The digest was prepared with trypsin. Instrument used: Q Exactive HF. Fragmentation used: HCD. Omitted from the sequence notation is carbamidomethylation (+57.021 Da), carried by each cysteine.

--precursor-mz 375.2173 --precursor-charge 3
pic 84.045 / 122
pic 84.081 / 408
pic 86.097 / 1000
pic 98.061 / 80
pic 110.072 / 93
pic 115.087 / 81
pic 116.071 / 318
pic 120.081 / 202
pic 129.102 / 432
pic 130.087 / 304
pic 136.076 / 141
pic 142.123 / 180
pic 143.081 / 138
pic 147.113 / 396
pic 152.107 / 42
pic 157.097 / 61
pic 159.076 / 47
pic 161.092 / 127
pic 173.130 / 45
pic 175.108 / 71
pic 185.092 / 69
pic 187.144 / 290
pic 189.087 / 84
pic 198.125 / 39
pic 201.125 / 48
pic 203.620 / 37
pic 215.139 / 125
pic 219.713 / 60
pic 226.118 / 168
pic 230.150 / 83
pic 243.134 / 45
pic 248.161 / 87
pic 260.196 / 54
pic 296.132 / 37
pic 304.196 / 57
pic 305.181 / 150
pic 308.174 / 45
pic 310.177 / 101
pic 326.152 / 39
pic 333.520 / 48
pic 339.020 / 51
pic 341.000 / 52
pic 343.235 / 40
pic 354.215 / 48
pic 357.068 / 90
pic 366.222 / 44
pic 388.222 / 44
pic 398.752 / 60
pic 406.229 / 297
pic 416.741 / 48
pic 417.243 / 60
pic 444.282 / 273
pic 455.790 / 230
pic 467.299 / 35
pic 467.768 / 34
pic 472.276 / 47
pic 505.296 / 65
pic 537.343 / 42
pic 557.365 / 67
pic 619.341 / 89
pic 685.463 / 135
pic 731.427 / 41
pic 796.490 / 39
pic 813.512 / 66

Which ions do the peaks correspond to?
147.113: y1 +K | 248.161: y2 +T | 305.181: y3 +G | 406.229: y4 +T | 203.620: y4^2+ | 505.296: y5 +V | 230.150: b2 +TK | 343.235: b3 +I | 472.276: b4 +E | 619.341: b5 +F | 310.177: b5^2+ | 129.102: y1-H2O | 130.087: y1-NH3 | 116.071: y2-NH3^2+ | 388.222: y4-H2O | 444.282: a4 | 159.076: int TG | 173.130: int VT-CO | 201.125: int VT | 215.139: int IE-CO | 243.134: int IE | 84.045: imm(E-H2O) | 84.081: imm(K-NH3) | 86.097: imm(L/I) | 120.081: imm(F)

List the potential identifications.
TKIEFVTGTK (prob. 0.99)

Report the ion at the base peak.
mz=86.097; ion=imm(L/I); description=the immonium ion of leucine or isoleucine

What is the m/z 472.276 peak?
What appears at m/z 472.276 is b4, namely the first 4 residues (TKIE), charge 1+.

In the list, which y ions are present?
y1, y2, y3, y4 and y5.

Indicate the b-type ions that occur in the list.
b2, b3, b4 and b5.